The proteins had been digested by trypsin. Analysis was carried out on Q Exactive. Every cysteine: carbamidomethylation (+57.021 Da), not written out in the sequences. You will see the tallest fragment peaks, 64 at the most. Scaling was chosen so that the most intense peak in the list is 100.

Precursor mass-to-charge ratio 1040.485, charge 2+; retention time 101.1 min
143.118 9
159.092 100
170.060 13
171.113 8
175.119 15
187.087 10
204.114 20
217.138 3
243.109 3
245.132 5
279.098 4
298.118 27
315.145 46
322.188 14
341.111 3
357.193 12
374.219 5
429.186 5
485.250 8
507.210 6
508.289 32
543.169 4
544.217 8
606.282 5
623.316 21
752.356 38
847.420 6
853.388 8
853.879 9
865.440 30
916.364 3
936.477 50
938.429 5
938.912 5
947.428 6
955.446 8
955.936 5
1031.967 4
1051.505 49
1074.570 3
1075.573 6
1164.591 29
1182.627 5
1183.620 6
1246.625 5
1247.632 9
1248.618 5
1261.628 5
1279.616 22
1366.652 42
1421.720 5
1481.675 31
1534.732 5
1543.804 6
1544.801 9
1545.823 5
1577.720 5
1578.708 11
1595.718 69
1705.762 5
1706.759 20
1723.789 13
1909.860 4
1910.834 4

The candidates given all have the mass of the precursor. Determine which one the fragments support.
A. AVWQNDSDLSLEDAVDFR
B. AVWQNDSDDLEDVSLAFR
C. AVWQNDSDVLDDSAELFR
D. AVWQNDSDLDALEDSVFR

D - AVWQNDSDLDALEDSVFR.

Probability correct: 99%
Identified fragments:
ion	m/z
y1	175.119
y2	322.188
y4	508.289
y5	623.316
y6	752.356
y7	865.440
y8	936.477
y9	1051.505
y10	1164.591
y11	1279.616
y12	1366.652
y13	1481.675
y14	1595.718
y15	1723.789
y16	1909.860
b2	171.113
b3	357.193
b4	485.250
y5-NH3	606.282
y14-H2O	1577.720
y14-NH3	1578.708
y15-H2O	1705.762
y15-NH3	1706.759
y15-H2O^2+	853.388
y15-NH3^2+	853.879
a2	143.118
parent-NH3^2+	1031.967
int. QN	243.109
int. WQ	315.145
int. WQN	429.186
int. WQND	544.217
imm W	159.092